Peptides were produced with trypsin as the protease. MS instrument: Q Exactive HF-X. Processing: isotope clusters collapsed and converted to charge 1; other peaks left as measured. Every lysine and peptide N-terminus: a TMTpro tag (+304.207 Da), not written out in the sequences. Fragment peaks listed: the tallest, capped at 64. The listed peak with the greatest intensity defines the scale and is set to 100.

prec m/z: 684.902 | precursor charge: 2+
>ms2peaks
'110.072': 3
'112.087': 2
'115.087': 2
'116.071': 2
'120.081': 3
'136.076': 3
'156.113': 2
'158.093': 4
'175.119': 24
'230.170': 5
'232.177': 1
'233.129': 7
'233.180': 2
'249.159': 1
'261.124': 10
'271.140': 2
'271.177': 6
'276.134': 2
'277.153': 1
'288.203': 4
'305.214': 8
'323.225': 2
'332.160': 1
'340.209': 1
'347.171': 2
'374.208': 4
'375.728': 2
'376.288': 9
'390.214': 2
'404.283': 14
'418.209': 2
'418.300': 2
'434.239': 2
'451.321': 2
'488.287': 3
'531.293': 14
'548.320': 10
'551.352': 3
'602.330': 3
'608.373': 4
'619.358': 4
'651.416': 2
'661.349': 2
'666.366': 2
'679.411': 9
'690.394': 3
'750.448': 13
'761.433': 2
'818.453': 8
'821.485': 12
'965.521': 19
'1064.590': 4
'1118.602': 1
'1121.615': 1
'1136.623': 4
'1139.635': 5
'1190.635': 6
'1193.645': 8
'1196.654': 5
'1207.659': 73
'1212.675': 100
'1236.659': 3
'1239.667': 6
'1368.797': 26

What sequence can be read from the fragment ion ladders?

Precursor m/z 684.902, charge 2+, neutral mass 1367.789 Da.

y ions, from the C-terminus, starting at water plus a proton (19.018):
y1 175.119: +156.101 = R
y2 288.203: +113.084 = L/I
y4 548.320: +260.117 = a gap, perhaps L/I + M(+15.99), or P + Y
y5 619.358: +71.038 = A
y6 690.394: +71.036 = A
y7 761.433: +71.039 = A
y8 818.453: +57.020 = G
y9 965.521: +147.068 = F
MH+ minus the last y ion: 403.28 = V with the terminal +304.21

b ions in order from the N-terminus, measured from a proton (1.007):
b1 404.283: +403.276 = V with the terminal +304.21
b2 551.352: +147.069 = F
b3 608.373: +57.021 = G
b4 679.411: +71.038 = A
b5 750.448: +71.037 = A
b6 821.485: +71.037 = A

That gives VFGAAA[gap 260.117]LR; these steps do not settle the rest. L is written for L/I.

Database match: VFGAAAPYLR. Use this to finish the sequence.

PY accounts for the 260.117 gap (calc. 260.116).
Total: 1367.789 Da calculated, 1367.789 Da from the precursor.

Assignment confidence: 0.99
Fragment annotation: {"112.087": "imm. R-NH3", "120.081": "imm. F", "136.076": "imm. Y", "158.093": "y1-NH3", "175.119": "y1", "271.140": "internal GAAA", "271.177": "y2-NH3", "276.134": "internal FGA", "288.203": "y2", "305.214": "intact tag", "332.160": "internal APY", "347.171": "internal FGAA", "374.208": "internal PYL", "376.288": "a1", "404.283": "b1", "434.239": "y3-NH3", "531.293": "y4-NH3", "548.320": "y4", "551.352": "b2", "602.330": "y5-NH3", "608.373": "b3", "619.358": "y5", "651.416": "a4", "679.411": "b4", "690.394": "y6", "750.448": "b5", "761.433": "y7", "818.453": "y8", "821.485": "b6", "965.521": "y9", "1368.797": "p"}